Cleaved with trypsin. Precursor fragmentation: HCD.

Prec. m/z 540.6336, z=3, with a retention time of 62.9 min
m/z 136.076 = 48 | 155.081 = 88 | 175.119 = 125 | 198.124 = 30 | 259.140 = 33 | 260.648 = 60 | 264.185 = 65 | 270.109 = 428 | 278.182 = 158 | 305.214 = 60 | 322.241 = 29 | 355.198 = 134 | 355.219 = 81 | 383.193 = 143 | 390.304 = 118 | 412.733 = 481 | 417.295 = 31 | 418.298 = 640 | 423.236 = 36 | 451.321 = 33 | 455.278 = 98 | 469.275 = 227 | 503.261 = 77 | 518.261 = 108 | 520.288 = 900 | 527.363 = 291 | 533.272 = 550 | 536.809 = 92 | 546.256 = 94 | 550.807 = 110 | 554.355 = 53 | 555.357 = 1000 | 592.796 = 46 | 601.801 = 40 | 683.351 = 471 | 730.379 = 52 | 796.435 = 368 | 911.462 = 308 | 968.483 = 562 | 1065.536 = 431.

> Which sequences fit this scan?
[TMTpro]-LHPGDLYPFTR - 99%

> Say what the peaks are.
136.076 imm(Y)
155.081 internal-PG
175.119 y1+
259.140 y2-NH3+
260.648 y4++
270.109 internal-PGD
278.182 b2++
305.214 tag ion
355.219 b4++
383.193 internal-PGDL
390.304 a1+
412.733 b5++
418.298 b1+
423.236 y3+
469.275 b6++
503.261 y4-NH3+
520.288 y4+
527.363 a2+
533.272 y9++
546.256 internal-PGDLY
550.807 b7++
555.357 b2+
592.796 y10-H2O++
601.801 y10++
683.351 y5+
796.435 y6+
911.462 y7+
968.483 y8+
1065.536 y9+

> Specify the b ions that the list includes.
b1, b2, b4, b5, b6 and b7.

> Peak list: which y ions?
y1, y3, y4, y5, y6, y7, y8, y9 and y10.

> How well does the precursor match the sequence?
By calculation the m/z is 540.6337, which means an error of -0.2 ppm.

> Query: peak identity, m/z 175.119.
At m/z 175.119 the ion is y1+, which denotes the last residue (R), charge 1+.